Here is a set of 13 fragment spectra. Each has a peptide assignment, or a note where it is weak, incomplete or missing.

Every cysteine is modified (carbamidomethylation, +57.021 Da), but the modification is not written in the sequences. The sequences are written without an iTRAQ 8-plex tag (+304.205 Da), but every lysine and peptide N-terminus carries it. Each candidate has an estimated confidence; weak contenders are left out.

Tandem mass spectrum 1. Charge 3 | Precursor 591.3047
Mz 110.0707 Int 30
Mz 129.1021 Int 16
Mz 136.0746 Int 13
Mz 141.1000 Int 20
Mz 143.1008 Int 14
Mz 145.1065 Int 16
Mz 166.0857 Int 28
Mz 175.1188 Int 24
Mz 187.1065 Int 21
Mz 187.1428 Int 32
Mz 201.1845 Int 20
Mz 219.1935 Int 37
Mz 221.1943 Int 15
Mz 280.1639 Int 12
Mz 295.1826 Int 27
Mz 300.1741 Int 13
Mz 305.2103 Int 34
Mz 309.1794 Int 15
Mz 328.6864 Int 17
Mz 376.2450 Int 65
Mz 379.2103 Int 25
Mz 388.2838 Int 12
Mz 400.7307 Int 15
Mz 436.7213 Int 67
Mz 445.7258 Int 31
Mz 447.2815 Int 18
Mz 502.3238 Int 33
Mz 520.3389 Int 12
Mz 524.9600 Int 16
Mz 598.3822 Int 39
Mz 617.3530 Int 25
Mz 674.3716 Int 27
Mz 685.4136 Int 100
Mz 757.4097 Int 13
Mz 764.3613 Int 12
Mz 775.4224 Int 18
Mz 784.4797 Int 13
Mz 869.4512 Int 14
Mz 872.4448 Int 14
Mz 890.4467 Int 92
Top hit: AAS(ph)TGTDVSKF
Assignment confidence: 60%
Other contenders: AAST(ph)GTDVSKF (prob. 30%); AASTGT(ph)DVSKF (prob. 5%)
What each peak is for the leading candidate:
ion	m/z
y1	166.0857
int VS	187.1065
whole tag	305.2103
b1	376.2450
b2	447.2815
int SK-H2O	502.3238
int SK	520.3389
y2	598.3822
b4-H3PO4	617.3530
b5-H3PO4	674.3716
y3	685.4136
b6-H3PO4	775.4224
y4	784.4797
b7-H3PO4	890.4467

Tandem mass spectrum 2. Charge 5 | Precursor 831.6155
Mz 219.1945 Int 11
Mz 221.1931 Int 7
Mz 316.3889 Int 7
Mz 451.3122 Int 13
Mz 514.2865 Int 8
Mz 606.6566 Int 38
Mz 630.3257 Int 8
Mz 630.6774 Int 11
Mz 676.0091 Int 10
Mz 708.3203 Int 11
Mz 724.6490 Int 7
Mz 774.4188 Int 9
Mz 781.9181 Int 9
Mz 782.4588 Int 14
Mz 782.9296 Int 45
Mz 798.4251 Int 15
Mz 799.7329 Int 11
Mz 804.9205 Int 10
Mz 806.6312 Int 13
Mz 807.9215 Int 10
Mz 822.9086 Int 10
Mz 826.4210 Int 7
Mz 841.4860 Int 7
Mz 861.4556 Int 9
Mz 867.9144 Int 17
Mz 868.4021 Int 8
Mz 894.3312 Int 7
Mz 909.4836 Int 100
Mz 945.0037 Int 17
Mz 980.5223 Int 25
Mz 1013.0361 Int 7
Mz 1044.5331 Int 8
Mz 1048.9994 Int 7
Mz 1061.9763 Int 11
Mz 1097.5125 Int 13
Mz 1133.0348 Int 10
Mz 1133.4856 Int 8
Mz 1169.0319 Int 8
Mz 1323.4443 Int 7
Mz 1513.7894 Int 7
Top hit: no confident match

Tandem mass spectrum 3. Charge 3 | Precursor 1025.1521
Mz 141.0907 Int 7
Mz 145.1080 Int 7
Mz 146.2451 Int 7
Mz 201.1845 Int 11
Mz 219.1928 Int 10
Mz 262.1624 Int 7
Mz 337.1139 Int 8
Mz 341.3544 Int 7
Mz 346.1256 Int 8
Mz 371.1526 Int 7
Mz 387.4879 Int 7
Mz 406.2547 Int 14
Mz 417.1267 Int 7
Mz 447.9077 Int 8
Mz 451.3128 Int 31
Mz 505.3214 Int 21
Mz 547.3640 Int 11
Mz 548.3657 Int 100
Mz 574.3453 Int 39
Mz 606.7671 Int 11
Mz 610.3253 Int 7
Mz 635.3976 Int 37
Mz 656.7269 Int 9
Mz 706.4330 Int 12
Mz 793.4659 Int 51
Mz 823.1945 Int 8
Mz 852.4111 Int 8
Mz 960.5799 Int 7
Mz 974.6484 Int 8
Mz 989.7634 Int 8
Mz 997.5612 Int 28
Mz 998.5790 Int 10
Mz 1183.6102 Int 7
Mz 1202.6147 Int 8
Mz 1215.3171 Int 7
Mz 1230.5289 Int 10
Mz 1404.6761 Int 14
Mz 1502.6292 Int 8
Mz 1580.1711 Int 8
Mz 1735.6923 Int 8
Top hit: TVS(ph)PTSGSESGQSATEDAGFSASPK
Assignment confidence: 98%
What each peak is:
ion	m/z
int TED	346.1256
b1	406.2547
y1	451.3128
b2	505.3214
y2	548.3657
b3-H3PO4	574.3453
y3	635.3976
y4	706.4330
y5	793.4659
b5-H2O	852.4111
y7	997.5612
y7 iso1	998.5790
y9	1183.6102
b9	1230.5289
b12-H3PO4	1404.6761
b12	1502.6292

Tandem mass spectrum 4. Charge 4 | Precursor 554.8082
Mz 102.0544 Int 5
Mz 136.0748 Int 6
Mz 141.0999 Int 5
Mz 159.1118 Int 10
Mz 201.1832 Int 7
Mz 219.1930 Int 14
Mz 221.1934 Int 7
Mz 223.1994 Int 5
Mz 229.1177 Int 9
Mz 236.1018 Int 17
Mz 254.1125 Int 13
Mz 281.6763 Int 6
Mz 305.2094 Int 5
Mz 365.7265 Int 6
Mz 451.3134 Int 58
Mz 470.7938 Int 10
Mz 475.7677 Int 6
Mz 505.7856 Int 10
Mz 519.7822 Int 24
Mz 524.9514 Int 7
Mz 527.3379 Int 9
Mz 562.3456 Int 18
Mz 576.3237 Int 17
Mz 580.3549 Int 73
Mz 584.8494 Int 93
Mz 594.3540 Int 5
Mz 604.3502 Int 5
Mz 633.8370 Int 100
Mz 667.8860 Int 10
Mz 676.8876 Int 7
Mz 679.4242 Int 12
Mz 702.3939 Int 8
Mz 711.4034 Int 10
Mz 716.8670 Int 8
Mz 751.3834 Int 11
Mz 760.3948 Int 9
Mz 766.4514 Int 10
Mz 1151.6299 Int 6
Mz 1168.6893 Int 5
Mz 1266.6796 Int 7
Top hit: RLSS(ph)PLLDPSSVEK
Assignment confidence: 85%
Other contenders: RLS(ph)SPLLDPSSVEK (prob. 10%)
What each peak is for the leading candidate:
ion	m/z
immonium E	102.0544
int LD	229.1177
y2-H2O^2	281.6763
whole tag	305.2094
b4-H3PO4^2	365.7265
y1	451.3134
b6-H3PO4^2	470.7938
y6^2	475.7677
b6^2	519.7822
b7-H3PO4^2	527.3379
y2-H2O	562.3456
b7^2	576.3237
y2	580.3549
b8-H3PO4^2	584.8494
b8^2	633.8370
b10-H3PO4^2	676.8876
y3	679.4242
b10-H2O^2	716.8670
b11-H2O^2	760.3948
y4	766.4514
b7	1151.6299
b8-H3PO4	1168.6893

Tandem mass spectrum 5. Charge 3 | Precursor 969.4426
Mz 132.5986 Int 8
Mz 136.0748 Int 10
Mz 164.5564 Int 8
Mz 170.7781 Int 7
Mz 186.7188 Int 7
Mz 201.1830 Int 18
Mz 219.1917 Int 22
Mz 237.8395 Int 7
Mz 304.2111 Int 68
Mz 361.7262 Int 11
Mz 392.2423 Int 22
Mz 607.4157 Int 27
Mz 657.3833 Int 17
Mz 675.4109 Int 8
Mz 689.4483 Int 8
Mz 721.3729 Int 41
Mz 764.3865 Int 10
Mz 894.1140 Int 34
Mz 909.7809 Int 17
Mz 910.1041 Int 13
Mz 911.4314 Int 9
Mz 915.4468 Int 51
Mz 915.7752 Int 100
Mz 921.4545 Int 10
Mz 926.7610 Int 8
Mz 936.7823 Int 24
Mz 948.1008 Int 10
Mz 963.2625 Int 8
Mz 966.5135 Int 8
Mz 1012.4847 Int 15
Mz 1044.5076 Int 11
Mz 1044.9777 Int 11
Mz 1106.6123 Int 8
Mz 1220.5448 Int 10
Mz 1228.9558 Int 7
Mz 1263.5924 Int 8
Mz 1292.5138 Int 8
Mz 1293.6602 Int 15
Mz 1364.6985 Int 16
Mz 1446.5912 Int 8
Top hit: SM(ox)S(ph)LPDM(ox)NSYAAQQEDDKR
Assignment confidence: 90%
What each peak is:
ion	m/z
immonium Y	136.0748
y2^2	304.2111
y3^2	361.7262
b1	392.2423
y2	607.4157
b4-H3PO4	721.3729
y10^2	764.3865
precursor-H3PO4^3	936.7823
precursor-CH4SO^3	948.1008
y5	966.5135
b8	1292.5138
y8	1293.6602
y9	1364.6985

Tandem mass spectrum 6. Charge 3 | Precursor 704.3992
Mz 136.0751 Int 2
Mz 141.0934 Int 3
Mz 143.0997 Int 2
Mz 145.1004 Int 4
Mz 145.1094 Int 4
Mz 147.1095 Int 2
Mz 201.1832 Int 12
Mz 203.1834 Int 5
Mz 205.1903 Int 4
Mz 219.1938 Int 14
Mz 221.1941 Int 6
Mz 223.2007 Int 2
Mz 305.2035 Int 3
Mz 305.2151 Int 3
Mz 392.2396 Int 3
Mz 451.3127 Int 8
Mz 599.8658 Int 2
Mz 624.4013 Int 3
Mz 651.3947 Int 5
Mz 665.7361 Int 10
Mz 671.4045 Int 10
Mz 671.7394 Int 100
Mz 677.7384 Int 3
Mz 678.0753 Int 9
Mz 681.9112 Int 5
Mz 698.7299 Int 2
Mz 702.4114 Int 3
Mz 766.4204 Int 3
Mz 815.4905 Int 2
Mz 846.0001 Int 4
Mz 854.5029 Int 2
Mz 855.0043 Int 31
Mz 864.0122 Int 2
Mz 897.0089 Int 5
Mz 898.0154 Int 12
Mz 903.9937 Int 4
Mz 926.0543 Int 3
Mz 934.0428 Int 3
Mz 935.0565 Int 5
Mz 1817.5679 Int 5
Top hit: SLS(ph)QLKDAEK
Assignment confidence: 95%
Other contenders: S(ph)LSQLKDAEK (prob. 5%)
What each peak is for the leading candidate:
ion	m/z
whole tag	305.2151
b1	392.2396
y1	451.3127
y5^2	599.8658
b6-H3PO4^2	624.4013
y3	651.3947
precursor-H3PO4^3	671.7394
b7-H3PO4^2	681.9112
precursor-NH3^3	698.7299
b4-H3PO4	702.4114
y4	766.4204
b5-H3PO4	815.4905

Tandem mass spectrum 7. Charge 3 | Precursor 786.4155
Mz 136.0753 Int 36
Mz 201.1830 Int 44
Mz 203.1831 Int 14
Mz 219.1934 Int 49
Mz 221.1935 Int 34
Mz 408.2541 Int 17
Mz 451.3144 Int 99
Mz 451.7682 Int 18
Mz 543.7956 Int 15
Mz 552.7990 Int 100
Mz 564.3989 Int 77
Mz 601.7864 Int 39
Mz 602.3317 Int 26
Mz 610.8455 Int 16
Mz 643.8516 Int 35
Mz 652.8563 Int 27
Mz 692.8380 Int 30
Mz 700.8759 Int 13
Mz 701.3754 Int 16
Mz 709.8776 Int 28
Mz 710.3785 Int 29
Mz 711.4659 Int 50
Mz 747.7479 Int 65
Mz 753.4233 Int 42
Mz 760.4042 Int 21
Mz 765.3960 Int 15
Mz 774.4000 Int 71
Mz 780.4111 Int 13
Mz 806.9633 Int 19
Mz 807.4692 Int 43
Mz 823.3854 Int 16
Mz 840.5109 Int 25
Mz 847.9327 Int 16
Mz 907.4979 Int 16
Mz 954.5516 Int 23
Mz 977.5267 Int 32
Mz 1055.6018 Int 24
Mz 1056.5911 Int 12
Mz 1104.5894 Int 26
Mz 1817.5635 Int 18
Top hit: none found

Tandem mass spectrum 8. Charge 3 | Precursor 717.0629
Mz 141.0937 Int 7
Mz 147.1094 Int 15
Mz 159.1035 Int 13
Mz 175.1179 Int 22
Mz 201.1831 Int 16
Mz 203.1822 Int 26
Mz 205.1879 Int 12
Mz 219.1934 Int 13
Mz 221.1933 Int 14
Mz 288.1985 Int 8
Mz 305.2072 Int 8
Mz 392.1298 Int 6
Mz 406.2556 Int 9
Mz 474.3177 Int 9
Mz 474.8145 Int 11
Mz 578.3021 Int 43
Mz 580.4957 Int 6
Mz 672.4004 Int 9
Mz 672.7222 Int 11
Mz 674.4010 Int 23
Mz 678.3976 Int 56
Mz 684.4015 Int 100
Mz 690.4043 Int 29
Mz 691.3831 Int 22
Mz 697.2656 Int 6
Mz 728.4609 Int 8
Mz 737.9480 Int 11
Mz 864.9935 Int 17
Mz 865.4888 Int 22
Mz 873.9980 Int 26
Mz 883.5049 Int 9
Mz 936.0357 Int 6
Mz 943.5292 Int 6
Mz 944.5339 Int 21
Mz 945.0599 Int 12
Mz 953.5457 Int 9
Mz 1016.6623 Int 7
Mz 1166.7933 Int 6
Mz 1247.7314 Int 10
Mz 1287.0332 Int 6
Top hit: TGDILSGSS(ph)LKNIR
Assignment confidence: 70%
Other contenders: TGDILS(ph)GSSLKNIR (prob. 15%); TGDILSGS(ph)SLKNIR (prob. 15%)
What each peak is for the leading candidate:
ion	m/z
y1	175.1179
y2	288.1985
whole tag	305.2072
b1	406.2556
y5^2	474.3177
y5^2 iso1	474.8145
b3	578.3021
precursor-H3PO4^3	684.4015
b4	691.3831
y9-H3PO4	1247.7314

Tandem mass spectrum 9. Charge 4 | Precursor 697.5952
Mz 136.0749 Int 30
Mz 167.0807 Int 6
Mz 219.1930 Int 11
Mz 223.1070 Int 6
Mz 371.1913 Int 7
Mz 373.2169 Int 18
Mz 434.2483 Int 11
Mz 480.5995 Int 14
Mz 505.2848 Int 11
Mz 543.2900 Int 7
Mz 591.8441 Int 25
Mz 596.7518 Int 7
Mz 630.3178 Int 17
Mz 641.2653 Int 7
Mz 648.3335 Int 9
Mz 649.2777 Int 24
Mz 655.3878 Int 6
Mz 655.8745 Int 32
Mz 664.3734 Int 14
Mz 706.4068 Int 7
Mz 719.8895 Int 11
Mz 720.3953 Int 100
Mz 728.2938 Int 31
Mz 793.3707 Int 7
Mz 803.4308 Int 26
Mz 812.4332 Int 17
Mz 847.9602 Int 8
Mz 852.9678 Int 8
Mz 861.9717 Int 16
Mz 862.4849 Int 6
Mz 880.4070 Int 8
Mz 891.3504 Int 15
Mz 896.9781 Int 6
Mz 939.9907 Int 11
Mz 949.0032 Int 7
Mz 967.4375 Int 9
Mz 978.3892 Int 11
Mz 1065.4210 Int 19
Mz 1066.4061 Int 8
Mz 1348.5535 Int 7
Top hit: EATSGKQEPSVSSYSTS(ph)PTR
Assignment confidence: 85%
Other contenders: EATSGKQEPSVSSYST(ph)SPTR (prob. 10%)
What each peak is for the leading candidate:
ion	m/z
immonium Y	136.0749
int PSVS	371.1913
y3	373.2169
b1	434.2483
b2	505.2848
y5-H3PO4	543.2900
b6^2	591.8441
y6-H3PO4	630.3178
y5	641.2653
b7^2	655.8745
b8^2	720.3953
y6	728.2938
y7-H3PO4	793.3707
b10-H2O^2	803.4308
b10^2	812.4332
b11-H2O^2	852.9678
b11^2	861.9717
b11^2 iso1	862.4849
y8-H3PO4	880.4070
y7	891.3504
b12-NH3^2	896.9781
b13-H2O^2	939.9907
b13^2	949.0032
y9-H3PO4	967.4375
y8	978.3892
y9	1065.4210
y12	1348.5535

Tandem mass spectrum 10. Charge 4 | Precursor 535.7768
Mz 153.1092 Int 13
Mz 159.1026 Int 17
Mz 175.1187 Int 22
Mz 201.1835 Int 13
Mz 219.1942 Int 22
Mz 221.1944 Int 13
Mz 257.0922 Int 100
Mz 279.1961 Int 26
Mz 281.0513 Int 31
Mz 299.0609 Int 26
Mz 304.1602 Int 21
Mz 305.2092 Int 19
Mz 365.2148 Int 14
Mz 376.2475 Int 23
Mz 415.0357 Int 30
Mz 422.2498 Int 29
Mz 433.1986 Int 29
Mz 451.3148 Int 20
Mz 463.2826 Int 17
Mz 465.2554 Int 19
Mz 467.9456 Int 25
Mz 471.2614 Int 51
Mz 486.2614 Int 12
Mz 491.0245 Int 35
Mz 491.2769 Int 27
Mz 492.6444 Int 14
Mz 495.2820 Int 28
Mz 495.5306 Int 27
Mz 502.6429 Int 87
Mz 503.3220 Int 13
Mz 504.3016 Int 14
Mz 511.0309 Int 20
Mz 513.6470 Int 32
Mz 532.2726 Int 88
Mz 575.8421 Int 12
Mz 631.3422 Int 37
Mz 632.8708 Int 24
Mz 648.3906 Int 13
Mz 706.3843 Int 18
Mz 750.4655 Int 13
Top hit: ASVSKS(ph)NM(ox)VVEER
Assignment confidence: 65%
Other contenders: ASVS(ph)KSNM(ox)VVEER (prob. 30%)
What each peak is for the leading candidate:
ion	m/z
y1	175.1187
y2	304.1602
whole tag	305.2092
b1	376.2475
y3	433.1986
b2	463.2826
y4	532.2726
y5	631.3422
b7-H3PO4^2	632.8708
b8-H3PO4^2	706.3843

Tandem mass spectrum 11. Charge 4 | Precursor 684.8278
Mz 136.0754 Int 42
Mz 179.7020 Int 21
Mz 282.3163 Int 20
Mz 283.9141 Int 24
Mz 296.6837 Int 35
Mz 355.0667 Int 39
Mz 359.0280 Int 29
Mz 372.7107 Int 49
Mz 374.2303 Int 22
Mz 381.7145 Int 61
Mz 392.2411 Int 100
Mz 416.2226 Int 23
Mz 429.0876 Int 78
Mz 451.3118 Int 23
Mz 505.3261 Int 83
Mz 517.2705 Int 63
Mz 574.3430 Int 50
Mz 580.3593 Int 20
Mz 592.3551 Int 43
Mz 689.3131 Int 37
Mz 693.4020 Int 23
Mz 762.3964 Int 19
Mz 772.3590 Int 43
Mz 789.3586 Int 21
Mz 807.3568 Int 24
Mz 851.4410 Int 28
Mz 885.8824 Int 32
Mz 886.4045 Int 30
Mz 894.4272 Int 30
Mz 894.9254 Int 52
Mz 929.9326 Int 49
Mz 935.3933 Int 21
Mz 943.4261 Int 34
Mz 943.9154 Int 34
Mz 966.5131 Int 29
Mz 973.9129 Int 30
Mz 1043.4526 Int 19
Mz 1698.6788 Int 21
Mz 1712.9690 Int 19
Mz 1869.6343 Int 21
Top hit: SISTSADGTYKM(ox)T(ph)GDTGSPR
Assignment confidence: 80%
Other contenders: SISTSADGT(ph)YKM(ox)TGDTGSPR (prob. 10%)
What each peak is for the leading candidate:
ion	m/z
immonium Y	136.0754
b1	392.2411
y4	416.2226
b2	505.3261
y5	517.2705
b3-H2O	574.3430
b3	592.3551
y7	689.3131
b4	693.4020
y8-H3PO4	772.3590
y13^2	885.8824
y14-H3PO4^2	894.4272
y14-H3PO4^2 iso1	894.9254
y15-H3PO4^2	929.9326
y14^2	943.4261
y14^2 iso1	943.9154
b7	966.5131

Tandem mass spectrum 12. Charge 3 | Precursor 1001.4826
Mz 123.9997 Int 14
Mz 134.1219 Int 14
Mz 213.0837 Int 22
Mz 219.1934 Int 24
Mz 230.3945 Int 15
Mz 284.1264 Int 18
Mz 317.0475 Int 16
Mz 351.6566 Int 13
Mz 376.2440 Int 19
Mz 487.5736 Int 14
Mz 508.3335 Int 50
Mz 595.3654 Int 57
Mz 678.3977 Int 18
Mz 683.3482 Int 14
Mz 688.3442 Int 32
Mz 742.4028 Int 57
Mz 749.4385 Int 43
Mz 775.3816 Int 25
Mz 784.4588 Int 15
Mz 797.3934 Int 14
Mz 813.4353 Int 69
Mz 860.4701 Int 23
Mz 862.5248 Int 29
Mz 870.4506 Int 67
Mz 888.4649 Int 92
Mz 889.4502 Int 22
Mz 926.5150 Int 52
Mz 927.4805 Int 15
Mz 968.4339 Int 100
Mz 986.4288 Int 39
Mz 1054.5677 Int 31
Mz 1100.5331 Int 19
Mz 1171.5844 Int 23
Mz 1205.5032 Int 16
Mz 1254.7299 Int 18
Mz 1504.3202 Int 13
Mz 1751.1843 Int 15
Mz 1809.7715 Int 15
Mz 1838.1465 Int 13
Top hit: AQS(ph)DSIPDATSGM(ox)SSLQLAM(ox)SGK
Assignment confidence: 85%
Other contenders: AQSDS(ph)IPDATSGM(ox)SSLQLAM(ox)SGK (prob. 10%)
What each peak is for the leading candidate:
ion	m/z
int PD	213.0837
b1	376.2440
y2	508.3335
y3	595.3654
y4-CH4SO	678.3977
b4-H3PO4	688.3442
y4	742.4028
y5-CH4SO	749.4385
b5-H3PO4	775.3816
y5	813.4353
y6-CH4SO	862.5248
b6-H3PO4	888.4649
y6	926.5150
b6-H2O	968.4339
b6	986.4288
y7	1054.5677
b8-H3PO4	1100.5331
b9-H3PO4	1171.5844

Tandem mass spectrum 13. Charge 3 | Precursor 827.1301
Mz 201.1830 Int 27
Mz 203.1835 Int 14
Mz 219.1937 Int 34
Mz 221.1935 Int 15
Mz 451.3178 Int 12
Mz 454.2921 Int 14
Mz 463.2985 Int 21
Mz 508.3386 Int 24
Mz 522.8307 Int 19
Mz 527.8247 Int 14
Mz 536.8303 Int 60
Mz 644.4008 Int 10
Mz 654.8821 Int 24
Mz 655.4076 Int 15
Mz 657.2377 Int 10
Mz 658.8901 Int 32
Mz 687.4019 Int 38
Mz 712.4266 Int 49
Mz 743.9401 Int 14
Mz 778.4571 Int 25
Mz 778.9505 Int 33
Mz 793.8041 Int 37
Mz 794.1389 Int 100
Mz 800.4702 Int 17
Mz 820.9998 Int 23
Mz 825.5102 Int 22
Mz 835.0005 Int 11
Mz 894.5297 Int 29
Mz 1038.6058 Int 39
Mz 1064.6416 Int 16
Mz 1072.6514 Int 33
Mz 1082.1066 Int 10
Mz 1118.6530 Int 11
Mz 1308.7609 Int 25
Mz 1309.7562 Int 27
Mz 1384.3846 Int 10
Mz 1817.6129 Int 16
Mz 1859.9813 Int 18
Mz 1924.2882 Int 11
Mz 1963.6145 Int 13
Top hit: KSTFPFGIS(ph)LGFGK via the M+1 peak
Assignment confidence: 99%
What each peak is:
ion	m/z
y1	451.3178
b3-H2O^2	454.2921
b3^2	463.2985
y2	508.3386
b4-H2O^2	527.8247
b4^2	536.8303
y10-H3PO4^2	654.8821
y3	655.4076
b6^2	658.8901
b7^2	687.4019
y4	712.4266
b8^2	743.9401
b9-H3PO4^2	778.4571
y12-H3PO4^2	778.9505
precursor-H3PO4^3	794.1389
y5	825.5102
b10-H3PO4^2	835.0005
y6-H3PO4	894.5297
y8-H3PO4	1064.6416
b4	1072.6514
y10-H3PO4	1308.7609
y10-H3PO4 iso1	1309.7562

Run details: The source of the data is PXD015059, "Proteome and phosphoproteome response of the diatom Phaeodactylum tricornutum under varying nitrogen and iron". Source organism: Phaeodactylum tricornutum. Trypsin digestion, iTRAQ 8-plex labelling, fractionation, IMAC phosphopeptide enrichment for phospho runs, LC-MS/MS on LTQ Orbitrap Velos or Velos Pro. Acquisition instrument: LTQ Orbitrap Velos.